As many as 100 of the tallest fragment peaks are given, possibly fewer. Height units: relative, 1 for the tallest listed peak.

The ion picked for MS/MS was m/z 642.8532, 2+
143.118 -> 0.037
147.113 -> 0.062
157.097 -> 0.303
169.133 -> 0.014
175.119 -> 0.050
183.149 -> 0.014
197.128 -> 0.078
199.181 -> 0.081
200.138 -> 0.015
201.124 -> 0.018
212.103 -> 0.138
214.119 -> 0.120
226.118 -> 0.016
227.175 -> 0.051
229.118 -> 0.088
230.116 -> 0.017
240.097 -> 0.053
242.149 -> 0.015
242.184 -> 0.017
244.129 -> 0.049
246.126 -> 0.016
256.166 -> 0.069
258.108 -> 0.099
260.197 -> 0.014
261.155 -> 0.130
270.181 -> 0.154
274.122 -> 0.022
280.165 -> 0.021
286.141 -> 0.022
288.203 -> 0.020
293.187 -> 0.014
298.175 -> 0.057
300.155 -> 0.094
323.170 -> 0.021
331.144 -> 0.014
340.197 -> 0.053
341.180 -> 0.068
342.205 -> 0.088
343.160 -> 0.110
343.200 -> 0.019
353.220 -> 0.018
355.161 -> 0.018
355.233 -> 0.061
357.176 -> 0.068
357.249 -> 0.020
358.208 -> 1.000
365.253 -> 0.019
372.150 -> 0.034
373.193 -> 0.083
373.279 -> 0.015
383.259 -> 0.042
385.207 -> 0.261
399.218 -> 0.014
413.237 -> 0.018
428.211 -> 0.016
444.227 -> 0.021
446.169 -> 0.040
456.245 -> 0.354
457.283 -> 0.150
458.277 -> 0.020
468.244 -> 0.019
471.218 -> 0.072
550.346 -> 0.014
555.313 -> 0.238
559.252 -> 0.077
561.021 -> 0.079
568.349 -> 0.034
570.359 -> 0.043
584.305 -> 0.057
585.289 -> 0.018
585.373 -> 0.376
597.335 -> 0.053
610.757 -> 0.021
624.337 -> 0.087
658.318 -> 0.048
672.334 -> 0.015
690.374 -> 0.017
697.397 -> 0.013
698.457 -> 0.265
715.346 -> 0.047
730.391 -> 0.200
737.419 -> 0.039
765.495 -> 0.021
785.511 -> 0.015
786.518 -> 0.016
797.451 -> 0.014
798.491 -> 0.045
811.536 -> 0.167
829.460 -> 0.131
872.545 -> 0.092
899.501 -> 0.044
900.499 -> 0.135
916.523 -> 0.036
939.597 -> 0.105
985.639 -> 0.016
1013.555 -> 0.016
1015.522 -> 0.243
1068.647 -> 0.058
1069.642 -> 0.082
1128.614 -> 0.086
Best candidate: [Carbamyl]-LLDAVC[Carbamidomethyl]LVPNK - 99%
Modified residues: carbamylation on the N-terminus and carbamidomethylation on C6
Explained intensity: 54%
Backbone bonds with an ion: 9 of 10
Source protein: Testis-expressed protein 30 (TEX30, Q5JUR7)
Observed mass: 1283.692 Da
Identified fragments:
m/z 147.11: y1
m/z 157.10: b1
m/z 169.13: internal-VP-CO
m/z 197.13: internal-VP
m/z 201.12: internal-LD-CO
m/z 212.10: internal-PN
m/z 229.12: internal-LD
m/z 242.18: a2
m/z 244.13: y2-NH3
m/z 246.13: internal-C[Carbamidomethyl]L-CO
m/z 261.16: y2
m/z 270.18: b2
m/z 274.12: internal-C[Carbamidomethyl]L
m/z 286.14: internal-DAV
m/z 300.16: internal-LDA
m/z 331.14: internal-AVC[Carbamidomethyl]
m/z 340.20: y3-H2O
m/z 341.18: y3-NH3
m/z 358.21: y3
m/z 373.19: internal-VC[Carbamidomethyl]L
m/z 385.21: b3
m/z 444.23: internal-AVC[Carbamidomethyl]L
m/z 446.17: internal-DAVC[Carbamidomethyl]
m/z 456.25: b4
m/z 555.31: b5
m/z 570.36: y5
m/z 715.35: b6
m/z 730.39: y6
m/z 829.46: y7
m/z 900.50: y8
m/z 1015.52: y9
m/z 1128.61: y10

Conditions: Organism(s): Homo sapiens. Sample conditions: strain: NB4; material: cells; medium: RPMI-1640; method: label-free nanoLC-MS/MS, Q Exactive, Top10 HCD. Digested with trypsin. Fragmentation | HCD.